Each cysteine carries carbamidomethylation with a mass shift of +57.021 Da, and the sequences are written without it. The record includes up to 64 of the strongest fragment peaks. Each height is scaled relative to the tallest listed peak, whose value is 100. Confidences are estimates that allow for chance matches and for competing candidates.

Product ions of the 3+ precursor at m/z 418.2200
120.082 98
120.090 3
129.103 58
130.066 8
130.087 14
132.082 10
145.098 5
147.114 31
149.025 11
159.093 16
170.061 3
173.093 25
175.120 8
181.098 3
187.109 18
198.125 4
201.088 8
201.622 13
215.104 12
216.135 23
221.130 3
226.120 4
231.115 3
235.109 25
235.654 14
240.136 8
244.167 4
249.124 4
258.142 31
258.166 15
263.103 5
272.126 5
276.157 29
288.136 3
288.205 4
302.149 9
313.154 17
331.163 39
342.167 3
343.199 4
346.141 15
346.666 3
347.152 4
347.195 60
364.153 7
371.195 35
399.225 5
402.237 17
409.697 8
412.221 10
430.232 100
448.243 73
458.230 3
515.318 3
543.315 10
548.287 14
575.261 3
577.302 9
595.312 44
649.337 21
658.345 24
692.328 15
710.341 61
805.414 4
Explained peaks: 430.232 b_4, 120.082 F immonium, 448.243 y_4, 710.341 y_6, 347.195 y_3, 129.103 y_1-H2O, 595.312 y_5, 331.163 b_3, 147.114 y_1, 276.157 y_2, 173.093 int. TA, 235.109 int. N[+0.9840]F-CO, 658.345 b_6, 216.135 b_2, 187.109 int. DV-CO, 313.154 b_3-H2O, 402.237 a_4, 692.328 y_6-H2O, 346.141 int. N[+0.9840]FT-H2O, 130.087 y_1-NH3, 215.104 int. DV, 543.315 b_5, 577.302 y_5-H2O, 201.088 int. AE, 364.153 int. N[+0.9840]FT, 263.103 int. N[+0.9840]F, 145.098 int. TA-CO, 805.414 b_7, 198.125 b_2-H2O, 249.124 int. FT, 343.199 int. KDV, 515.318 a_5, 221.130 int. FT-CO, 231.115 int. FT-H2O, 346.666 y_6-H2O++
Best hit: SKDVIN[+0.9840]FTAEK, probability 99%
Protein: Molybdopterin synthase catalytic subunit (MOCS2, O96007) | Precursor neutral mass: 1251.638 Da | Order not shown by the fragments: S1-K2

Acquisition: Derived from Homo sapiens. enzyme=trypsin. Fragmented using HCD.